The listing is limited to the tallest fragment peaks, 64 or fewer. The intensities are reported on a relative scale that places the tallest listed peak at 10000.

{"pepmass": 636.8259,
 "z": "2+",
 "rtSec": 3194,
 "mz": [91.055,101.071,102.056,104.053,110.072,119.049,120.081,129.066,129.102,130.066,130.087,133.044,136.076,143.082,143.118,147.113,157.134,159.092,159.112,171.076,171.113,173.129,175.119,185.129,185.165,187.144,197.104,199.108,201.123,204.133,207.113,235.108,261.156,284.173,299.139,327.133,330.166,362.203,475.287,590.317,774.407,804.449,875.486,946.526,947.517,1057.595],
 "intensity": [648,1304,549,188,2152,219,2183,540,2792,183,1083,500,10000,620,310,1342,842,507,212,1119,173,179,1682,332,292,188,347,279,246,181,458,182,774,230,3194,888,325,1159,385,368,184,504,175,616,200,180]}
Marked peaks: 129.10 (y1-H2O); 130.09 (y1-NH3); 136.08 (Imm-Y); 143.08 (int(AA)); 147.11 (y1); 204.13 (y2); 207.11 (int(YA-CO)); 235.11 (int(YA)); 261.16 (y3); 299.14 (a2); 327.13 (b2); 330.17 (int(TID)); 362.20 (y4); 475.29 (y5); 590.32 (y6); 804.45 (y8); 875.49 (y9); 946.53 (y10)
Candidates, best first:
* YYAATIDLTGGK, probability 0.99
Modifications: none; Chemical formula: C58H89N13O19; Calculated mass: 1271.6398 Da; Bond coverage: 9 of 11; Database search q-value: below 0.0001; Neutral mass: 1271.637 Da

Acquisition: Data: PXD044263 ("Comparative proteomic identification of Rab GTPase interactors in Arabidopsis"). Sampled organism(s): Arabidopsis thaliana. Digestion enzyme: trypsin. The instrument in this experiment was Q Exactive.